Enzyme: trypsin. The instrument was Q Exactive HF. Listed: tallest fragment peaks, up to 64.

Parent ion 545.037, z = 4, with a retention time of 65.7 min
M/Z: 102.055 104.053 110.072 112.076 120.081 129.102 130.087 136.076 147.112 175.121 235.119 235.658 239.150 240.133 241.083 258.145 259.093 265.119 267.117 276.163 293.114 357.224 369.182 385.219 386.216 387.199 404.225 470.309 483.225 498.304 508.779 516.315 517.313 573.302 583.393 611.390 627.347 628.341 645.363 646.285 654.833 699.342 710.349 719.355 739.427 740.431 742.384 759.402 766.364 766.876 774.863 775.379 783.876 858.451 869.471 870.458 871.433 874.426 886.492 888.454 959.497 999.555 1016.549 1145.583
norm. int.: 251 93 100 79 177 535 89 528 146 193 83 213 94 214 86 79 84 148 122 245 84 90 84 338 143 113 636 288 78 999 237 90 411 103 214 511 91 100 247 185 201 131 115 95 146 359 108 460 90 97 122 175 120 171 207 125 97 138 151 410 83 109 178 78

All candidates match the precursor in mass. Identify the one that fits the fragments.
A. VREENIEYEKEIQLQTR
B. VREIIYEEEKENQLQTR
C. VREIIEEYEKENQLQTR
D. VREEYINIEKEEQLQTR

C fits best.

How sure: almost certain, 99%
Ion assignments: imm E 102.055; b2-17(2+) 120.081; imm Y 136.076; y1 175.121; b2-17 239.150; internal EK-18 240.133; internal EE-18 241.083; internal EK 258.145; internal EE 259.093; internal EY-28 265.119; y2 276.163; internal EY 293.114; a3 357.224; b3 385.219; y3-18 386.216; y3-17 387.199; y3 404.225; a4 470.309; b4 498.304; y8(2+) 508.779; y4 517.313; y9(2+) 573.302; a5 583.393; b5 611.390; y5-18 627.347; y5-17 628.341; y5 645.363; y10(2+) 654.833; y11-18(2+) 710.349; y11(2+) 719.355; b6 740.431; y6-17 742.384; y6 759.402; b12(2+) 766.876; y12-18(2+) 774.863; y12(2+) 783.876; b7 869.471; y7-18 870.458; y7-17 871.433; y7 888.454; y8 1016.549; y9 1145.583